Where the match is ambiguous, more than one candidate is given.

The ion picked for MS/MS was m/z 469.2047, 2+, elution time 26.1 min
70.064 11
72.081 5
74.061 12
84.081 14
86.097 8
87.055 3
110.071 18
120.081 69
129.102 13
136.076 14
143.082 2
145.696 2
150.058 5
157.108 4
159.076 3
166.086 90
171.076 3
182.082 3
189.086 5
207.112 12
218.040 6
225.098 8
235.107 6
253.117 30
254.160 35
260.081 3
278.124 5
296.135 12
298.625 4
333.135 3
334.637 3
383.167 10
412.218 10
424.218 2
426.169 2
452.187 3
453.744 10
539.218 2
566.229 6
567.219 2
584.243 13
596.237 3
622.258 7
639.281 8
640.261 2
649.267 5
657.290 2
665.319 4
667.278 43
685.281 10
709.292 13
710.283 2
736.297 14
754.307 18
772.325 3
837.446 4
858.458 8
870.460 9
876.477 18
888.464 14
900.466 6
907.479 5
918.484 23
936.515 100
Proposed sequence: ASHSSNTSF
Estimated probability: 0.99
Precursor error: +1.2 ppm; Backbone bonds with an ion: 6 of 8; Source protein: Zinc finger MYM-type protein 1 (ZMYM1, Q5SVZ6); Position in protein: 834-842; Observed mass: 936.395 Da; Order not fixed by the main ion series: A1-S2, S5-N6
Peak assignments: 74.061 -> imm(T), 87.055 -> imm(N), 110.071 -> imm(H), 120.081 -> imm(F), 159.076 -> b2, 166.086 -> y1, 171.076 -> int(TS-18), 189.086 -> int(TS), 225.098 -> int(SH), 235.107 -> y2-18, 253.117 -> y2, 278.124 -> b3-18, 296.135 -> b3, 334.637 -> b7-17^2, 383.167 -> b4, 426.169 -> int(HSSN), 452.187 -> b5-18, 566.229 -> b6-18, 567.219 -> b6-17, 584.243 -> b6, 657.290 -> a7, 667.278 -> b7-18, 685.281 -> b7, 754.307 -> b8-18, 772.325 -> b8

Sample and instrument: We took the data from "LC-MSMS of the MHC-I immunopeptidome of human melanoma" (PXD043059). Sample from Homo sapiens. Sample conditions: extract: MHC class I immunoprecipitated peptides. Digestion protocol: none (no protease). The mass spectrometer used for acquisition was orbitrap.